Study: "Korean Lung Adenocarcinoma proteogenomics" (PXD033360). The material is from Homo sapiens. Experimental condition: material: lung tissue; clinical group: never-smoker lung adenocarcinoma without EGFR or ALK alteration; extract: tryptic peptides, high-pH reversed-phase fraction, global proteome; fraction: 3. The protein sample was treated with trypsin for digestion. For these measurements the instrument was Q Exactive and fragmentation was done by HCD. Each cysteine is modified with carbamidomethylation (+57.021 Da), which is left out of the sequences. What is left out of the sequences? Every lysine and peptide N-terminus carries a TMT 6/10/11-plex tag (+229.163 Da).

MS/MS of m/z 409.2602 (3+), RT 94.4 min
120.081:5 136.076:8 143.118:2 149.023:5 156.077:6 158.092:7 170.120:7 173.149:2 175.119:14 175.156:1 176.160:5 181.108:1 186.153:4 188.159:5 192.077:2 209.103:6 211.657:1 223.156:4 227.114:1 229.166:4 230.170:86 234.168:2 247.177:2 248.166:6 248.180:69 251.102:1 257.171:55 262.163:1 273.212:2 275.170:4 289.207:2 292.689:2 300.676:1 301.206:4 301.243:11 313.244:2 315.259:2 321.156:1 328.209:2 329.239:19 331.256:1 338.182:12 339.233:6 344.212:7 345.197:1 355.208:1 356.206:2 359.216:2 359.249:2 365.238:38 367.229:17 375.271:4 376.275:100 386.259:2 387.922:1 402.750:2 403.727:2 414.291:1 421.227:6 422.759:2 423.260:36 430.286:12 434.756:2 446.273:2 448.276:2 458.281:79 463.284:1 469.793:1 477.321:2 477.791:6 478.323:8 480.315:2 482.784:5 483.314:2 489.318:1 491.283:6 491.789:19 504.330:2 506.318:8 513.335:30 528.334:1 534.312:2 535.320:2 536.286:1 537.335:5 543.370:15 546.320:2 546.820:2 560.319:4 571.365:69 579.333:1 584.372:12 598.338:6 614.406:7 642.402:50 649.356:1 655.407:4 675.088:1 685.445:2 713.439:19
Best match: VELAAHK
Posterior probability: 0.98
Modifications: only the fixed ones; Elemental formula: C50[13C]8H98N12[15N]2O14; Calculated mass: 1224.7596 Da; Bond coverage: 6 of 6; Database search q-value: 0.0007; Protein: Sulfhydryl oxidase 2 (QSOX2, Q6ZRP7); Precursor neutral mass: 1224.759 Da; Stretches of unproven order: none
Assignments: 376.275 = y1 | 513.335 = y2 | 257.171 = y2^2+ | 584.372 = y3 | 292.689 = y3^2+ | 655.407 = y4 | 328.209 = y4^2+ | 329.239 = b1 | 458.281 = b2 | 571.365 = b3 | 642.402 = b4 | 713.439 = b5 | 359.249 = y1-NH3 | 301.243 = a1 | 430.286 = a2 | 543.370 = a3 | 614.406 = a4 | 685.445 = a5 | 181.108 = internal AH-CO | 209.103 = internal AH | 230.170 = tag ion